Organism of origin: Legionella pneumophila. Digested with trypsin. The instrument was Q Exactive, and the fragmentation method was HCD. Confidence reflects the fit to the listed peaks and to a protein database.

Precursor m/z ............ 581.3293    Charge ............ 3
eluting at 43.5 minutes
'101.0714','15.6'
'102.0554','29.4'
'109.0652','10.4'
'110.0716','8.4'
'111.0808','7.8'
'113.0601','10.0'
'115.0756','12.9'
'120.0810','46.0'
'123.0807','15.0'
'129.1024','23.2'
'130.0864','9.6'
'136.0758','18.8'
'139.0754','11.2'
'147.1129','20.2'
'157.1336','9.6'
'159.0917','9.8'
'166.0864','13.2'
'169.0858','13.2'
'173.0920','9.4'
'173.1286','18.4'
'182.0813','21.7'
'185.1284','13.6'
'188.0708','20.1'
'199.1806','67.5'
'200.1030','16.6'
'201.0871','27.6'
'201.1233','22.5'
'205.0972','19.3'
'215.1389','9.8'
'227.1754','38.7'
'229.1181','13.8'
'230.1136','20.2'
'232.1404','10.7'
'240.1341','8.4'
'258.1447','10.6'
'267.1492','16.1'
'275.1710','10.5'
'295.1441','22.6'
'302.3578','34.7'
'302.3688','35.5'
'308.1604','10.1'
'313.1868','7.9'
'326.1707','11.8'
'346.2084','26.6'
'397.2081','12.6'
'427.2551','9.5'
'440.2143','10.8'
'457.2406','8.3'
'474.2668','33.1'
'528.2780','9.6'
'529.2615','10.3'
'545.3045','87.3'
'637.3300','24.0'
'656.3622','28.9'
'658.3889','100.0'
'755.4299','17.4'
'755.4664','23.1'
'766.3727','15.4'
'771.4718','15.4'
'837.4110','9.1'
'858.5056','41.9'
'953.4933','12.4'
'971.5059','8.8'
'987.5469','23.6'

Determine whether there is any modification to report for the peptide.
Modifications to report: none.

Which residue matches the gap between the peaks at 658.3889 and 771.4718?
The gap comes to 113.0829. The residue that fits is leucine or isoleucine (L/I), residue mass 113.0841.

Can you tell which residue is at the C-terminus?
Lysine, K.

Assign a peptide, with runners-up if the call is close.
LLAETQVESIIAQAQK (prob. 99%)

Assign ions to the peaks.
147.1129: y1 | 275.1710: y2 | 346.2084: y3 | 474.2668: y4 | 545.3045: y5 | 658.3889: y6 | 771.4718: y7 | 858.5056: y8 | 987.5469: y9 | 227.1754: b2 | 427.2551: b4 | 656.3622: b6 | 755.4299: b7 | 971.5059: b9 | 129.1024: y1-H2O | 130.0864: y1-NH3 | 258.1447: y2-NH3 | 457.2406: y4-NH3 | 528.2780: y5-NH3 | 953.4933: b9-H2O | 199.1806: a2 | 157.1336: int LA-CO | 173.0920: int AE-CO | 173.1286: int SI-CO | 185.1284: int LA | 200.1030: int AQ | 201.0871: int AE | 201.1233: int SI | 229.1181: int VE | 230.1136: int TQ | 313.1868: int IAQ | 101.0714: immonium Q | 102.0554: immonium E